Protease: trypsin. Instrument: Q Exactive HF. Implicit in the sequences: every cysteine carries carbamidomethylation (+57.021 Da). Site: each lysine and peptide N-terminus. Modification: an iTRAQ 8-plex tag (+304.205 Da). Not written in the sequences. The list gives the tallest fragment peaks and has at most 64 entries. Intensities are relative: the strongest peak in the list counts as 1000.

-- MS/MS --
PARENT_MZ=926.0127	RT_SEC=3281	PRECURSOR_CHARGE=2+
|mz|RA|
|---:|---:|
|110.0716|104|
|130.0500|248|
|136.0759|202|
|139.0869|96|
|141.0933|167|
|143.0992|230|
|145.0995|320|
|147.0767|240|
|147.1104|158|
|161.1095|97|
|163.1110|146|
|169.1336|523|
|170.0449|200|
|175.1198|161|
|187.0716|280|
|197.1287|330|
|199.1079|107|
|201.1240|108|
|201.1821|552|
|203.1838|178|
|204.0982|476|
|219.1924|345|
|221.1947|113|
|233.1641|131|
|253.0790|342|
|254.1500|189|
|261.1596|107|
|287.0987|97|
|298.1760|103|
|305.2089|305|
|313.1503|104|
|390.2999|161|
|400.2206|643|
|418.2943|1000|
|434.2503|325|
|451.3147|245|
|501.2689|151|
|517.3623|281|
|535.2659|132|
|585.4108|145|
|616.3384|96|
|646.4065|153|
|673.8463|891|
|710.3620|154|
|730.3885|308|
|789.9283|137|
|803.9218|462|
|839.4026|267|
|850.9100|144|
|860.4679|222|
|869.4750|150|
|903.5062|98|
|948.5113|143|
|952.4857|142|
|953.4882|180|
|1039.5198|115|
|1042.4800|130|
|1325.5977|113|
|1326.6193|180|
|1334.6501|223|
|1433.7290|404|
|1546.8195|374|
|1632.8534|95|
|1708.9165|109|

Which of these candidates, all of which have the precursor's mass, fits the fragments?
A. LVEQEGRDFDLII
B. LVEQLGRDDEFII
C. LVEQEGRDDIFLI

Option C. b and y ions matched in the spectrum: 10 for A, 8 for B and 12 for C.

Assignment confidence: 0.99
Ions assigned: a1 = 390.2999, b1 = 418.2943, b2 = 517.3623, b8^2+ = 616.3384, b3 = 646.4065, b9^2+ = 673.8463, b10^2+ = 730.3885, b11^2+ = 803.9218, b12^2+ = 860.4679, b5 = 903.5062, y8 = 948.5113, y11 = 1334.6501, y12 = 1433.7290